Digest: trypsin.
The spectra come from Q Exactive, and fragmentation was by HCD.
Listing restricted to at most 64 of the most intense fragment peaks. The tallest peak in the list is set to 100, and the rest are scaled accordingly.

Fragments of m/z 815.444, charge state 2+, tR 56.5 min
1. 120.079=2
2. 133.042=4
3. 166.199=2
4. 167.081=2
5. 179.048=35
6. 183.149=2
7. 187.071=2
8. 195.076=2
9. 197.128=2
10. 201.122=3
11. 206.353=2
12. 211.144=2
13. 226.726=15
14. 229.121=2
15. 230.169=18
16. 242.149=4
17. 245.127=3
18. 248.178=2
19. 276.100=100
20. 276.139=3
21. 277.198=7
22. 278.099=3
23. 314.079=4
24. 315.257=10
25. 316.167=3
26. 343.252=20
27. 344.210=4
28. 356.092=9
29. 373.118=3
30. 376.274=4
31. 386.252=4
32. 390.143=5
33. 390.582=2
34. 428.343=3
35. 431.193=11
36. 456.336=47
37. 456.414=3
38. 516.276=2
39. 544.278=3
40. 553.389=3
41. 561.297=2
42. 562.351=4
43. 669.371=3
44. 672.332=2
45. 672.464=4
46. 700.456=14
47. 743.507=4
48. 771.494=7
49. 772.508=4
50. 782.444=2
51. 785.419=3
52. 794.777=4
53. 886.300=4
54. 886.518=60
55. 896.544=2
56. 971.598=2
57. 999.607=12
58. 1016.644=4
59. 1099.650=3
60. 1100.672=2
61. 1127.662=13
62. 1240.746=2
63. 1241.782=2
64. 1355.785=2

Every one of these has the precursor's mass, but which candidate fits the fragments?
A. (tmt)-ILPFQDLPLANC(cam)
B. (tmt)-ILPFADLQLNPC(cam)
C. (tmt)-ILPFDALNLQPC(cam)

B. Matched fragment ions of the b and y series: 5 for A, 12 for B and 8 for C.

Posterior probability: 99%
Peak annotations:
120.079 F immonium
133.042 C(cam) immonium
179.048 y1
183.149 internal LP-CO
187.071 internal AD
201.122 internal DL-CO
211.144 internal LP
229.121 internal DL
230.169 cleaved tag
242.149 internal LQ
245.127 internal PF
276.100 y2
315.257 a1
316.167 internal PFA
343.252 b1
373.118 y3-NH3
390.143 y3
428.343 a2
431.193 internal PFAD
456.336 b2
544.278 internal PFADL
553.389 b3
672.332 internal PFADLQ
672.464 a4
700.456 b4
743.507 a5
771.494 b5
772.508 b5 isotope
886.518 b6
971.598 a7
999.607 b7
1127.662 b8
1240.746 b9